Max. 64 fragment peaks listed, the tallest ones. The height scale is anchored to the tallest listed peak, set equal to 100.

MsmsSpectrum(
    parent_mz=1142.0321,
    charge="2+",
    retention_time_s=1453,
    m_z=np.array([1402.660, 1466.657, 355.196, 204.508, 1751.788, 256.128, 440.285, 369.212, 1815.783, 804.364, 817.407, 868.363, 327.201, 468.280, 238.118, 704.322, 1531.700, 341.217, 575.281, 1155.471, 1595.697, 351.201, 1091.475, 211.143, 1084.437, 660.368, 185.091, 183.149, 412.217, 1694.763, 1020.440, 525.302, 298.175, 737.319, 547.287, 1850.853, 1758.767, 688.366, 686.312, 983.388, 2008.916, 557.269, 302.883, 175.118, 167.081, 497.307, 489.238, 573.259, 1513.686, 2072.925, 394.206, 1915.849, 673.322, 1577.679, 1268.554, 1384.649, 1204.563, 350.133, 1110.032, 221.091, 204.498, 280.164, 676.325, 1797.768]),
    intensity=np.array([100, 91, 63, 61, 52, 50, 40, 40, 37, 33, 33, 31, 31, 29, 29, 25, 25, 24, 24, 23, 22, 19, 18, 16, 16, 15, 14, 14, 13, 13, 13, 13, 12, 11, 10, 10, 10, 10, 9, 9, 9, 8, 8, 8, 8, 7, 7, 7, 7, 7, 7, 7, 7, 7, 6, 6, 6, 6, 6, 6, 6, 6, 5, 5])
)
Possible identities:
* IPSAVGYQ[Deamidated]PTLATDMGTM[Oxidation]QER (fairly confident)
* IPSAVGYQ[Deamidated]PTLATDM[Oxidation]GTMQER (doubtful)
These differ only in where the modification sits.
Modifications: deamidation on Q8 and oxidation on M18 | Elemental formula: C96H155N25O35S2 | Monoisotopic mass: 2282.0559 Da | Bond coverage: 14 of 20 | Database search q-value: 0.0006 | Source protein: ATP synthase F(1) complex catalytic subunit beta, mitochondrial (Atp5f1b, P56480) | Order taken from the database: I1-P2, P9-T10, G16-E20
Identified fragments (first sequence):
y(1)+	175.12
a(2)+	183.15
b(2)+	211.14
internal-PSA-H2O	238.12
internal-PSA	256.13
b(3)-H2O+	280.16
b(3)+	298.18
a(4)+	341.22
internal-GYQ[Deamidated]	350.13
b(4)-H2O+	351.20
internal-PSAV	355.20
b(4)+	369.21
internal-PSAVG	412.22
a(5)+	440.29
b(5)+	468.28
a(6)+	497.31
b(6)+	525.30
internal-PSAVGY	575.28
a(7)+	660.37
y(6)-CH4SO+	673.32
b(7)+	688.37
y(6)+	737.32
y(7)-CH4SO+	804.36
b(8)+	817.41
y(7)+	868.36
y(8)+	983.39
y(9)-CH4SO+	1020.44
y(9)+	1084.44
y(10)-CH4SO+	1091.48
precursor-CH4SO++	1110.03
y(10)+	1155.47
y(11)-CH4SO+	1204.56
y(11)+	1268.55
y(13)-CH4SO+	1402.66
y(13)+	1466.66
y(14)-CH4SO+	1531.70
y(14)-H2O+	1577.68
y(14)+	1595.70
y(15)-CH4SO+	1694.76
y(16)-CH4SO+	1751.79
y(15)+	1758.77
y(16)-H2O+	1797.77
y(16)+	1815.78
y(17)-CH4SO+	1850.85
y(19)-CH4SO+	2008.92
y(19)+	2072.93

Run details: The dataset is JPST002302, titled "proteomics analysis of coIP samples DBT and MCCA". The sample was sourced from Mus musculus. The enzyme used for digestion was trypsin. Instrument: Q Exactive; fragmentation: HCD.